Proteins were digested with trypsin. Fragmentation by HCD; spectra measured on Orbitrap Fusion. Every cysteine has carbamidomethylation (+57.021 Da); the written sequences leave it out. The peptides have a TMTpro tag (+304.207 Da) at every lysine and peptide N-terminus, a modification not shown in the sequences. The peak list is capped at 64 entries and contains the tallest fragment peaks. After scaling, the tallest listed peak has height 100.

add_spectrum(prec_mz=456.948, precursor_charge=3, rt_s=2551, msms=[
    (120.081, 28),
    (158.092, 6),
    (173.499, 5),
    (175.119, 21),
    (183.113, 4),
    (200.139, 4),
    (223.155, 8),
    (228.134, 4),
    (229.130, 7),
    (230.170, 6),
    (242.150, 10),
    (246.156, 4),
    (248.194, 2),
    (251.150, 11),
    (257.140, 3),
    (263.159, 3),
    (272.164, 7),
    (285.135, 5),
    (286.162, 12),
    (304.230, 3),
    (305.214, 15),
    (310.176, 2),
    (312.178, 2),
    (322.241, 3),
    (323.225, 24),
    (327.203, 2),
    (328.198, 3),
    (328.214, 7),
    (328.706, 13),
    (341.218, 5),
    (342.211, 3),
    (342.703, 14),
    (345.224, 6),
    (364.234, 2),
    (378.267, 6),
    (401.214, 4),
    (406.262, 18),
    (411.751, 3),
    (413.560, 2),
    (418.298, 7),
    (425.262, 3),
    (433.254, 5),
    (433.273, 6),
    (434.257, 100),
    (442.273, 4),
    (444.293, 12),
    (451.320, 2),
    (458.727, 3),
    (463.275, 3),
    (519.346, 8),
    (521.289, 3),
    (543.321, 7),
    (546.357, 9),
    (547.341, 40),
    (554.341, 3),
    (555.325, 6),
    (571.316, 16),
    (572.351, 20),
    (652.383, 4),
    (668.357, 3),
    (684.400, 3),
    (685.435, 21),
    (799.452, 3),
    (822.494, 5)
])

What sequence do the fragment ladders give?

Taking the precursor at m/z 456.948 with its charge of 3+, we get a neutral mass of 1367.822 Da.

y ladder, starting at 19.018 for water plus a proton, read from the C-terminus:
y1 175.119: +156.101 = R
y2 246.156: +71.037 = A
y3 345.224: +99.068 = V
y4 444.293: +99.069 = V
y5 572.351: +128.058 = Q
y6 685.435: +113.084 = L/I
y7 822.494: +137.059 = H
From the final y ion to the whole peptide (MH+): 546.34 = a mass that would fit E + L/I, after taking off the terminal +304.21

b ladder, starting at 1.007 for a proton, read from the N-terminus:
b1 434.257: +433.250 = E with the terminal +304.21
b2 547.341: +113.084 = L/I
b3 684.400: +137.059 = H

Match = ELHLQVVAR, mass (calc.) = 1367.821 Da. Caveat: nothing in these steps tells L from I.

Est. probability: 99%
Assignments: 158.09 [y1-NH3], 175.12 [y1], 200.14 [int QV-CO], 223.16 [int LH-CO], 228.13 [int QV], 229.13 [y2-NH3], 242.15 [int LQ], 246.16 [y2], 251.15 [int LH], 305.21 [tag ion], 327.20 [int QVV], 328.20 [y3-NH3], 341.22 [int LQV], 342.70 [b3++], 345.22 [y3], 364.23 [int LHL], 406.26 [a1], 411.75 [y7++], 434.26 [b1], 444.29 [y4], 463.28 [b5++], 519.35 [a2], 547.34 [b2], 555.33 [y5-NH3], 572.35 [y5], 684.40 [b3], 685.44 [y6], 822.49 [y7]